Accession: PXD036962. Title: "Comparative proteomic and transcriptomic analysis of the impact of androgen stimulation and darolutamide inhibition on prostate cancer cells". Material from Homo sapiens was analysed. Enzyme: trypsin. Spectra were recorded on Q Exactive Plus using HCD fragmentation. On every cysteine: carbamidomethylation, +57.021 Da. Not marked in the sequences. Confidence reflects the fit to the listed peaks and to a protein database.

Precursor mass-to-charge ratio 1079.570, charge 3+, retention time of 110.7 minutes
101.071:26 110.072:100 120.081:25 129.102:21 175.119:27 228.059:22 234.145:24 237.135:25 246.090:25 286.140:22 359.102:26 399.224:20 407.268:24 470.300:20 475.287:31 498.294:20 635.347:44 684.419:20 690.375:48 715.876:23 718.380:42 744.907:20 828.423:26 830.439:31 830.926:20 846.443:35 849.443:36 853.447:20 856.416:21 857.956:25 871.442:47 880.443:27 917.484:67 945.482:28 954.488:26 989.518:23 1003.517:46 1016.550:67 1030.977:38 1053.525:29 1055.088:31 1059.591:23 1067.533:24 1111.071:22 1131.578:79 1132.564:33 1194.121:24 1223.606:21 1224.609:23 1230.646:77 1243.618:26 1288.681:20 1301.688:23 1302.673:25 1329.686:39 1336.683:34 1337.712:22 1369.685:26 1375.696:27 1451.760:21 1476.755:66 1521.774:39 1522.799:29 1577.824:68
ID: IDLGVHVDGFIAN(deam)VAHTFVVDVAQGTQVTGR
Probability: 0.85
Formula: C144H226N40O45; Theoretical neutral mass: 3235.6626 Da; Cleavages seen: 18 of 30; Protein's organism: Homo sapiens; Precursor neutral mass: 3235.688 Da; Order taken from the database: I1-G4, V7-D8, G9-F10, I11-V14, T26-G30
Fragment assignments: 175.119 y1; 718.380 y7; 846.443 y8; 917.484 y9; 1016.550 y10; 1131.578 y11; 1230.646 y12; 1329.686 y13; 1476.755 y14; 1577.824 y15; 857.956 y16^2; 1301.688 y25^2; 399.224 b4; 498.294 b5; 635.347 b6; 849.443 b8; 1053.525 b10; 1451.760 b14; 1522.799 b15; 830.439 b16^2; 954.488 b18^2; 1111.071 b21^2; 1288.681 b25^2; 828.423 y8-18; 1243.618 y24-17^2; 945.482 b18-18^2; 470.300 a5; 237.135 VH internal; 286.140 DLG internal; 101.071 immonium Q; 110.072 immonium H; 120.081 immonium F